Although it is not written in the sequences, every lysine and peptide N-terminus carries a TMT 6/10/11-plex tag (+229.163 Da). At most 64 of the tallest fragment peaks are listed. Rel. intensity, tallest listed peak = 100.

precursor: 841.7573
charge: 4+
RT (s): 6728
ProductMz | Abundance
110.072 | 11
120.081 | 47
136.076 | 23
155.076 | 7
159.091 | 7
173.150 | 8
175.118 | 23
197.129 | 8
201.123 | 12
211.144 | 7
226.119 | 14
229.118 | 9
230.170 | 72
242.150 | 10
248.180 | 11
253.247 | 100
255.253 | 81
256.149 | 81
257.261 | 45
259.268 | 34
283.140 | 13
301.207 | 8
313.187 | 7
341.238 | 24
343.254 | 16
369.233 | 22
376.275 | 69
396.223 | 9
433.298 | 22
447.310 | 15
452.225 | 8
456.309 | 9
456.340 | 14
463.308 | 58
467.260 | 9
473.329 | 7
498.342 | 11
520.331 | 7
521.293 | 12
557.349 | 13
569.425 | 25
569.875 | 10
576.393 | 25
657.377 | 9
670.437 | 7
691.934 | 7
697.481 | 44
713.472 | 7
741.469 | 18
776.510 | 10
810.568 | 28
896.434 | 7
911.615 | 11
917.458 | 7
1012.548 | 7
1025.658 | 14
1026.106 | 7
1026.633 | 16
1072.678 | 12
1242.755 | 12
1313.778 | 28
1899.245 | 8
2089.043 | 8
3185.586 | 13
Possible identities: {"LLLQLTNIGDSALDLQALPQGLASLLSK": 0.90}
Modifications: only the fixed ones; Calculated monoisotopic mass: 3362.9794 Da; Mass error: +6.1 ppm; Matched intensity: 34%; Backbone bonds with an ion: 12 of 27; Protein's organism: Pisum sativum; Precursor neutral mass: 3363.000 Da; Order taken from the database: I8-L18, P19-A23, S24-L25
Assignments: 230.170 is cleaved tag; 242.150 is int(GLA); 283.140 is int(PQG); 313.187 is int(LQA); 343.254 is b1; 376.275 is y1; 396.223 is int(LPQG); 456.340 is b2; 463.308 is y2; 467.260 is int(PQGLA); 569.425 is b3; 576.393 is y3; 697.481 is b4; 776.510 is y5; 810.568 is b5; 911.615 is b6; 1025.658 is b7; 1242.755 is y10

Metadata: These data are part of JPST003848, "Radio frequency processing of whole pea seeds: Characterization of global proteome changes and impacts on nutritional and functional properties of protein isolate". Sample origin: Lathyrus oleraceus subsp. oleraceus. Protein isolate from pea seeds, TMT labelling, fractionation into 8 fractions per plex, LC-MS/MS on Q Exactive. Sample details: material: seed protein isolate. Digested with trypsin. Data were collected on Q Exactive.